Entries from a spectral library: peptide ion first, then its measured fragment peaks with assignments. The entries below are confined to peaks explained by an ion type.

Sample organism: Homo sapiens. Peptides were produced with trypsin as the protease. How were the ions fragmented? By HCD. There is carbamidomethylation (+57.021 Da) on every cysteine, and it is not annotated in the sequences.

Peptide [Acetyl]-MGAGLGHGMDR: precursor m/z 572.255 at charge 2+
359.138/100 [b4]
672.287/96 [y6]
231.079/91 [b2]
175.119/84 [y1]
86.097/75 [imm L/I]
110.071/66 [imm H]
478.208/58 [y4]
274.121/55 [a3]
302.116/51 [b3]
842.392/50 [y8]
615.263/42 [y5]
421.697/15 [y8^2+]
393.188/13 [y7^2+]
203.084/13 [a2]
336.648/12 [y6^2+]
308.134/11 [y5^2+]
529.242/10 [b6]
457.219/10 [y9^2+]
785.376/9 [y7]
Chance of being right: 0.99